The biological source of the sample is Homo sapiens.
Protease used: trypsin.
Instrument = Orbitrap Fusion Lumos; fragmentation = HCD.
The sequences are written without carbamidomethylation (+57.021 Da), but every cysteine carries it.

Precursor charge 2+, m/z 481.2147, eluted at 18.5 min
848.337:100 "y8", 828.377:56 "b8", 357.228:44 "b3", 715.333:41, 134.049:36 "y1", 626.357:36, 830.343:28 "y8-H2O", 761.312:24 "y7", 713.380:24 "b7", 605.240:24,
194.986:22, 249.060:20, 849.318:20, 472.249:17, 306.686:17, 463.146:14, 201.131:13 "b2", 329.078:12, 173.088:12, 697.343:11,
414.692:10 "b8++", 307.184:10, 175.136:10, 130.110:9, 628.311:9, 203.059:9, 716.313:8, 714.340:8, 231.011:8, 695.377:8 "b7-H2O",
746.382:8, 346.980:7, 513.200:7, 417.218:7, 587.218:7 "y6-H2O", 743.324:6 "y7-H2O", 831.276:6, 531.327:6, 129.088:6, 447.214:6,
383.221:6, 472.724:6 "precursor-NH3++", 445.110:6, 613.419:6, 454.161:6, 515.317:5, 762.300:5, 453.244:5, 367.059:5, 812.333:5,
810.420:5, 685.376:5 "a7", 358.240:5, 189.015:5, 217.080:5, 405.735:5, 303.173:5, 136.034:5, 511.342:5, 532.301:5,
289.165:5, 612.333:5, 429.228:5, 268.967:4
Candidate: ISRPGDSDD
Conf.: very strong, 98%
PTMs: none; Elemental formula: C37H60N12O18; Calculated monoisotopic mass: 960.4149 Da; Mass error: -0.0 ppm; Bonds covered: 5 of 8; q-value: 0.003; Organism: Homo sapiens; Observed mass: 960.415 Da; Cleavage: one end was not made by the enzyme; Order taken from the database: P4-S7